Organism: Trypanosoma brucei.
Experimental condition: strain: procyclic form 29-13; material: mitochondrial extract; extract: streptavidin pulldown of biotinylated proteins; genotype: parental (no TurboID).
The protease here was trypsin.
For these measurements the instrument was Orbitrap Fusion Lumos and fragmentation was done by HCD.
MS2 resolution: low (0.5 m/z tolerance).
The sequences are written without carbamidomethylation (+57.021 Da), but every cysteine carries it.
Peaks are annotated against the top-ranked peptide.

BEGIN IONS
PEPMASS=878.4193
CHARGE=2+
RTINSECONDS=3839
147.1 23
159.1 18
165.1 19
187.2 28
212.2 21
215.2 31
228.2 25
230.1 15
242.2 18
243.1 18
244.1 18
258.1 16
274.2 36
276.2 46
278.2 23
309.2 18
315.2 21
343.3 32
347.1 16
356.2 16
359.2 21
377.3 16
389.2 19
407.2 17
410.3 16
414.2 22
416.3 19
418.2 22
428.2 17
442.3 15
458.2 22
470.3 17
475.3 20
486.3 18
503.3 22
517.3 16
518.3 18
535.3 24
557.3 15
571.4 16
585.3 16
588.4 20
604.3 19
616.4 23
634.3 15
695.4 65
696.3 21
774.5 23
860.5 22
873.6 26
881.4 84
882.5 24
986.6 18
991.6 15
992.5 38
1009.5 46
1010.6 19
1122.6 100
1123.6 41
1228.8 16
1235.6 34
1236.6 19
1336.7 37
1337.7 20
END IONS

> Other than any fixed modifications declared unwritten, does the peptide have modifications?
No, none to report.

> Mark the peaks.
* 147.1 = y1 +K
* 278.2 = y2 +M
* 407.2 = y3 +E
* 535.3 = y4 +Q
* 695.4 = y5 +C
* 881.4 = y6 +W
* 1009.5 = y7 +Q
* 1122.6 = y8 +L
* 1235.6 = y9 +I
* 1336.7 = y10 +T
* 634.3 = b6
* 517.3 = y4-H2O
* 518.3 = y4-NH3
* 992.5 = y7-NH3
* 274.2 = b3-H2O
* 503.3 = b5-H2O
* 616.4 = b6-H2O
* 159.1 = imm. W
* 696.3 = y5 M+1
* 882.5 = y6 M+1
* 1010.6 = y7 M+1
* 1123.6 = y8 M+1
* 1236.6 = y9 M+1
* 1337.7 = y10 M+1

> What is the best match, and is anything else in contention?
{"GSFQTILQWCQEMK": 0.99}

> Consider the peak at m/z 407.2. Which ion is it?
The m/z 407.2 peak is y3, meaning the last 3 residues (EMK), charge 1+.

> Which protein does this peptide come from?
Pyruvate, phosphate dikinase (Tb11.02.4150, Q385E1), residues 545 to 558.

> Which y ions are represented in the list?
y1, y2, y3, y4, y5, y6, y7, y8, y9 and y10.